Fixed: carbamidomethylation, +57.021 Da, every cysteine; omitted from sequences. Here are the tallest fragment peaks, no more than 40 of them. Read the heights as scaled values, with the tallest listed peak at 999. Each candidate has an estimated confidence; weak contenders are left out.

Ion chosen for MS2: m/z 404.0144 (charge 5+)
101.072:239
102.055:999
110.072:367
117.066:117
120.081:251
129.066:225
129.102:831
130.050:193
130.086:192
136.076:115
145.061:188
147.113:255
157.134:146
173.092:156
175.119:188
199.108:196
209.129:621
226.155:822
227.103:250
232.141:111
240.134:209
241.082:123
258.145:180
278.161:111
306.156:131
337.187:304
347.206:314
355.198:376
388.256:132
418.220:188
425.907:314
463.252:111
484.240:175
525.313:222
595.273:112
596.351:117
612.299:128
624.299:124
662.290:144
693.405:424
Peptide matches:
#1 KPEEGAEPEKEVPAHLQK (99%)
Mods: none
Bonds covered: 10 of 17
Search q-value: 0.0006
Neutral mass: 2015.036 Da
Stretches of unproven order: K1-P2, G5-A6, P8-V12, L16-Q17
Interpreted peaks: 101.072 immonium Q | 102.055 immonium E | 110.072 immonium H | 129.066 internal GA | 129.102 y1-H2O | 130.086 y1-NH3 | 147.113 y1 | 199.108 internal PE-CO | 209.129 b2-NH3 | 226.155 b2 | 227.103 internal PE | 258.145 y2-NH3 | 306.156 internal PAH | 337.187 b3-H2O | 347.206 y6++ | 355.198 b3 | 388.256 y3 | 425.907 y11+++ | 484.240 b4 | 525.313 y4 | 595.273 b6-NH3 | 596.351 y5 | 612.299 b6 | 693.405 y6

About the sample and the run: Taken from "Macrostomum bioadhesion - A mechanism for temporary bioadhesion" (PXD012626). Source organism: Macrostomum lignano. Recorded for this sample: strain: DV1. The peptides come from proteins digested with trypsin. MS2 spectra: HCD, acquired on Q Exactive.